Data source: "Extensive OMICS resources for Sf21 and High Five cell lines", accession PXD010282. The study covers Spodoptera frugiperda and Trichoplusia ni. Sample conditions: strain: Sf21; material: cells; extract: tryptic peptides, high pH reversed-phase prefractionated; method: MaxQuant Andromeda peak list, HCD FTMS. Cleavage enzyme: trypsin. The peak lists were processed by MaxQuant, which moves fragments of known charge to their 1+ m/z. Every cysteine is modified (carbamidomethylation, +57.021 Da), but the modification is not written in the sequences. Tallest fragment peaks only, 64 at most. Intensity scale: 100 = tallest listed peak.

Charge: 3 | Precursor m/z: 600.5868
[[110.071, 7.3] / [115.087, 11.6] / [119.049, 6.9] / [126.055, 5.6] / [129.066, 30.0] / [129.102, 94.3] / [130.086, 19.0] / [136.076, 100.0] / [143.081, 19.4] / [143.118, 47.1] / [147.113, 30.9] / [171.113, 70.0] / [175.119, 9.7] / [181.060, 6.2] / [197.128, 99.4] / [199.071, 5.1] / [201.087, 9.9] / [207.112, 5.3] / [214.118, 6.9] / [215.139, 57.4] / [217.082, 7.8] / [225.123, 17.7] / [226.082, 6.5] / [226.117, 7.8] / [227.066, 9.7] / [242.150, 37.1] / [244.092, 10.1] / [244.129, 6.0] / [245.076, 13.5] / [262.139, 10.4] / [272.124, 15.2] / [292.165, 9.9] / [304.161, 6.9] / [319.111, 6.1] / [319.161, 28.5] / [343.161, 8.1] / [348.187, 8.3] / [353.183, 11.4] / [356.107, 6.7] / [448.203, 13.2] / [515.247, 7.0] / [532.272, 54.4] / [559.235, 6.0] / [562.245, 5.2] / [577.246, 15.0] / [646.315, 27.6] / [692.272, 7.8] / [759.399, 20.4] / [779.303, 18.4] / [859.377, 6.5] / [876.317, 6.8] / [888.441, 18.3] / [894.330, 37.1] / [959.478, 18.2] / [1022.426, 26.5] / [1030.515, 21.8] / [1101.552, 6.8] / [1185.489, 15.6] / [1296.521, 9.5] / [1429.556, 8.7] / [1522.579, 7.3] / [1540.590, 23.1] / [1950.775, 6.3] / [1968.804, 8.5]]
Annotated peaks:
y(1) +K 147.11
y(2) +D 262.14
y(3) +G 319.16
y(4) +E 448.20
y(5) +E 577.25
y(6) +D 692.27
y(7) +S 779.30
y(8) +D 894.33
y(9) +K 1022.43
y(10) +Y 1185.49
y(12) +DE 1429.56
y(1)-H2O 129.10
y(1)-NH3 130.09
y(2)-H2O 244.13
y(5)-H2O 559.24
y(8)-H2O 876.32
y(11)-H2O 1296.52
y(13)-NH3 1540.59
b(2)-H2O 225.12
b(3)-H2O 353.18
a(2) 215.14
Imm-Y 136.08
Assignment: EIQDEYKDSDEEGDK
Posterior probability: 99%
Modifications: none
Monoisotopic mass: 1798.7381 Da
Bonds covered: 11 of 14
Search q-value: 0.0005
Measured neutral mass: 1798.739 Da